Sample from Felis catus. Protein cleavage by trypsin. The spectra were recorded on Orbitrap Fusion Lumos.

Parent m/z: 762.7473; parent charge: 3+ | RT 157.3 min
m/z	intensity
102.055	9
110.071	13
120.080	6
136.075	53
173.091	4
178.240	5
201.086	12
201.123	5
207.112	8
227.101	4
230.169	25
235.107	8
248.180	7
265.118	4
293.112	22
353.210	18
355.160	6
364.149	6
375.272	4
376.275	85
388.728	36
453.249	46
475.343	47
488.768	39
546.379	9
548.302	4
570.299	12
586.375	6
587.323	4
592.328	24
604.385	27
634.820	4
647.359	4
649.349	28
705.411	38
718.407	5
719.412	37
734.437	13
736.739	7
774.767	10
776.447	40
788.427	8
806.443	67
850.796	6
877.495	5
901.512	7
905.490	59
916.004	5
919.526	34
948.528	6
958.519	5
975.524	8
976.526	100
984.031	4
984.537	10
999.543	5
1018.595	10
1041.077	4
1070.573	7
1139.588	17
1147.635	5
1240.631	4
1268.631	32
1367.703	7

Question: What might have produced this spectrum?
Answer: [TMT6plex]-FSQLAEAYEVLSDEVK[TMT6plex] (very high, 99%)

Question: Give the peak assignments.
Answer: 102.055: imm E; 120.080: imm F; 136.075: imm Y; 173.091: int. AE-28; 201.086: int. AE; 201.123: int. LS; 207.112: int. AY-28; 230.169: tag ion; 235.107: int. AY; 265.118: int. YE-28; 293.112: int. YE; 364.149: int. EAY; 376.275: y1; 475.343: y2; 586.375: y3-18; 592.328: b3; 604.385: y3; 705.411: b4; 719.412: y4; 776.447: b5; 788.427: y5-18; 806.443: y5; 877.495: a6; 901.512: y6-18; 905.490: b6; 919.526: y6; 948.528: a7; 958.519: b7-18; 976.526: b7; 1018.595: y7; 1139.588: b8; 1147.635: y8; 1240.631: a9; 1268.631: b9; 1367.703: b10

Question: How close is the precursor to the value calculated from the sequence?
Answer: Calculated m/z: 762.7472; error: +0.2 ppm.

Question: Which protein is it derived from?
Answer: DnaJ heat shock protein family (Hsp40) member A3 (DNAJA3, A0ABI7WH61), residues 135 to 150.

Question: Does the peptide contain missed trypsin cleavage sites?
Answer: Count: 0.